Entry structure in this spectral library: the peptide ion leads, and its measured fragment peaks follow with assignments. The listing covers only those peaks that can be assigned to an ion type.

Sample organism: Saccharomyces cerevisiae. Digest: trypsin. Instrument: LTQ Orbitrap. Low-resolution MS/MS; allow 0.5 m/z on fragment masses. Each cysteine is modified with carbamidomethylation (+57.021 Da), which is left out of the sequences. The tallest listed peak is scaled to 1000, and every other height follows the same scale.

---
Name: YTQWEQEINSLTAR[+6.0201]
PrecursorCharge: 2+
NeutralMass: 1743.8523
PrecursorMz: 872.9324
mass: [466.3, 551.2, 553.5, 579.3, 649.4, 650.5, 651.4, 667.5, 668.6, 690.4, 708.3, 741.0, 780.6, 836.4, 863.8, 909.6, 1020.6, 1037.6, 1060.5, 1078.5, 1166.8, 1352.8]
I: [145, 122, 365, 159, 145, 737, 181, 816, 135, 116, 288, 261, 439, 199, 506, 661, 167, 769, 239, 404, 489, 1000]
annotation: ["y4", "a4", "y5", "b4", "y6-H2O", "y6-NH3", "y6-NH3 iso1", "y6", "y6 iso1", "b5-H2O", "b5", "y12++", "y7", "b6", "p-H2O++", "y8", "y9-NH3", "y9", "b8-H2O", "b8", "y10", "y11"]
ID confidence: 99%